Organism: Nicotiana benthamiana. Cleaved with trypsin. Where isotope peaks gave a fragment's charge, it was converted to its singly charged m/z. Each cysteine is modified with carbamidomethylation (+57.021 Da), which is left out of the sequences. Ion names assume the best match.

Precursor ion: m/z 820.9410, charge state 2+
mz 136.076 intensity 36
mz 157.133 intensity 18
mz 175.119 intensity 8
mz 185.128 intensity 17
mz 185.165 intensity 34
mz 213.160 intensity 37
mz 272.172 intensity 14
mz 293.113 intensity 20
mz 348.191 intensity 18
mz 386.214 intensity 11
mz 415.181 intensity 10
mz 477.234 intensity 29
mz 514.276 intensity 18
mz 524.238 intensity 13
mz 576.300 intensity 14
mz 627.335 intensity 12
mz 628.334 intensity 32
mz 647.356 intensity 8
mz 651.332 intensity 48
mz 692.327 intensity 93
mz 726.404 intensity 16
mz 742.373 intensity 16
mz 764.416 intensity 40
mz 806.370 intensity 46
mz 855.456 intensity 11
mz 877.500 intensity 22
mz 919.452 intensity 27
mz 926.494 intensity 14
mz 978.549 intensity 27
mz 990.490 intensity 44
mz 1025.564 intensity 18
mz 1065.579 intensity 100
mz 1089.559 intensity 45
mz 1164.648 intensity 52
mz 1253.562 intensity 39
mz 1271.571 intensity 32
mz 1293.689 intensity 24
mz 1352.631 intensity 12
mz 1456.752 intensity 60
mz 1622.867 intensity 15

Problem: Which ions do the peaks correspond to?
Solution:
175.119  y1+
272.172  y2+
386.214  y3+
514.276  y4+
651.332  y5+
764.416  y6+
877.500  y7+
978.549  y8+
1065.579  y9+
1164.648  y10+
1293.689  y11+
1456.752  y12+
185.128  b2+
348.191  b3+
477.234  b4+
576.300  b5+
628.334  b11++
157.133  a2+
293.113  internal-YE
136.076  Imm-Y

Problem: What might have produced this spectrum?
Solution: ALYEVSTLLHQNPR
Certainty: high

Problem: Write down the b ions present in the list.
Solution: b2, b3, b4, b5 and b11.

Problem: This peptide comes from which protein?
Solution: KH domain-containing protein At4g18375-like (LOC104238535, A0A1U7XXF7, Nicotiana sylvestris), residues 222 to 235; the same sequence is also encoded elsewhere (other genes: 2).

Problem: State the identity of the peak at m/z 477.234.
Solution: m/z 477.234: b4+, the first 4 residues (ALYE), charge 1+.